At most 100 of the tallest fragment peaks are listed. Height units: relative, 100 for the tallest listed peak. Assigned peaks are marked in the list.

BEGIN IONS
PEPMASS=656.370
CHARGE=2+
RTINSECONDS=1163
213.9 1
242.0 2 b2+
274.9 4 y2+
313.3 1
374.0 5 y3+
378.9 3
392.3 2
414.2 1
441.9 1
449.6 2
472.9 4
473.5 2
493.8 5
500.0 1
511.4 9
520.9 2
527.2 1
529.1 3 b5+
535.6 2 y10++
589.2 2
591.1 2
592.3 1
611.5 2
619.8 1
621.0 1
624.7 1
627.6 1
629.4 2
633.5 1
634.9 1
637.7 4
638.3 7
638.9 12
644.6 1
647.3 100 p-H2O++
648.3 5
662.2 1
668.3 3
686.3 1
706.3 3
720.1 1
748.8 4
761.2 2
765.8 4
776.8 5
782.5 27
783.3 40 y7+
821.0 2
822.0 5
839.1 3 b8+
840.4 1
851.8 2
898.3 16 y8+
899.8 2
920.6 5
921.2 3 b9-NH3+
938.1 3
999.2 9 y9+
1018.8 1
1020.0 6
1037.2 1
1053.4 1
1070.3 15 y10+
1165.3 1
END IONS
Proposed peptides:
* QLATDPNVVVQK | high
PTMs: none; Theoretical neutral mass: 1310.7194 Da; Bond coverage: 7 of 11; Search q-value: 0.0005; Species: Trichococcus patagoniensis; Neutral mass: 1310.725 Da

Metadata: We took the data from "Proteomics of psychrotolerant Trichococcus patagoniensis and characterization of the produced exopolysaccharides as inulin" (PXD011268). The sample derives from Trichococcus patagoniensis. The sample: strain: DSM 18806T; material: cells; treatment: growth at 0 °C; extract: French press lysate, in-gel tryptic digest; fraction: gel slice c. The digestion used trypsin. Setup: LTQ Orbitrap, CID. Fragment masses are of low resolution, good to about 0.5 m/z.